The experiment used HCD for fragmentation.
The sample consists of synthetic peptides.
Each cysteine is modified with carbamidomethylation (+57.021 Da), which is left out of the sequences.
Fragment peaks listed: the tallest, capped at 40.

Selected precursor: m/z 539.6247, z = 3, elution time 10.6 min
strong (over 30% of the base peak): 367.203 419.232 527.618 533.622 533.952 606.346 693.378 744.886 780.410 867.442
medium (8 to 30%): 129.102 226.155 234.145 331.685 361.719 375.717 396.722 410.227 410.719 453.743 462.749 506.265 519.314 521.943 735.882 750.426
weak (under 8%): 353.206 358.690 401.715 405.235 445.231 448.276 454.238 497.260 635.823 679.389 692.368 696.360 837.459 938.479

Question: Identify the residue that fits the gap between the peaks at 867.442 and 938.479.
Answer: Spacing 71.037 -> alanine (A), residue mass 71.037.

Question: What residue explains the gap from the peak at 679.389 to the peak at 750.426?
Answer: They sit 71.037 apart, and that matches alanine (A) (residue mass 71.037).

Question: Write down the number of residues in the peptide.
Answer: 17 residues long.

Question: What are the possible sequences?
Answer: KPKGGPNASSSSATISK [99%]

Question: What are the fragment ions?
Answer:
129.10 y1-H2O+
226.16 b2+
234.15 y2+
331.69 b7-NH3++
367.20 b8-NH3++
375.72 b8++
410.23 b9-H2O++
410.72 b9-NH3++
419.23 b9++
448.28 y4+
453.74 b10-H2O++
454.24 b10-NH3++
462.75 b10++
497.26 b11-H2O++
506.27 b11++
519.31 y5+
533.62 prec-H2O+++
533.95 prec-NH3+++
606.35 y6+
635.82 b14++
679.39 b7+
692.37 b15++
693.38 y7+
696.36 y15++
735.88 b16++
744.89 y16++
750.43 b8+
780.41 y8+
837.46 b9+
867.44 y9+
938.48 y10+

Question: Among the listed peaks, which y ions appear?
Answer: y2, y4, y5, y6, y7, y8, y9, y10, y15 and y16.

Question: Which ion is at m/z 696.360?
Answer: m/z 696.360: y15++, the last 15 residues (KGGPNASSSSATISK), charge 2+.